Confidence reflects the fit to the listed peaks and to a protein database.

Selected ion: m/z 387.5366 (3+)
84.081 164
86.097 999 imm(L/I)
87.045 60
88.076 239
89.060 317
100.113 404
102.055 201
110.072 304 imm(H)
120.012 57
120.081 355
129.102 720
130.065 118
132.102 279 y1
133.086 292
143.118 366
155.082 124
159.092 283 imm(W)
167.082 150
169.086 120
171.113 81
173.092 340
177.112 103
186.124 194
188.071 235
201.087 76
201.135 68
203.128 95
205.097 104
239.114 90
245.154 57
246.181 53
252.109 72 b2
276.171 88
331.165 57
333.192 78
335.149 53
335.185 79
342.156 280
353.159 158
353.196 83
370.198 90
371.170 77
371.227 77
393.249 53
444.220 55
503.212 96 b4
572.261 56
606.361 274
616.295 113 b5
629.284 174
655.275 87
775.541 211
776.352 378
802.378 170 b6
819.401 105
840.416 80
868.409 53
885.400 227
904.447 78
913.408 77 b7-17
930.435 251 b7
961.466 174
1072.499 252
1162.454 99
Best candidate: NHNHIWQVL
How sure: confident, 99%
Precursor error: -0.6 ppm | Matched intensity: 23% | Cleavages seen: 6 of 8 | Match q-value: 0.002 | Organism: Homo sapiens
Likely interfering peptide: AEGKFWTHW, 3+, precursor 387.85. Ions: b2 201.087, y1 205.097, y2 342.156, y4 629.284, y5 776.352, y6 904.447, y7 961.466

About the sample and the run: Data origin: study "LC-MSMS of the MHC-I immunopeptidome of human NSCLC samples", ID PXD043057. Source organism: Homo sapiens. The sample: material: lung tumor tissue; clinical group: non-small cell lung carcinoma; extract: MHC class I immunoprecipitation (W6/32), eluted peptides. Was there a digestion step? No, the peptides were measured without protease treatment. Instrument used: orbitrap.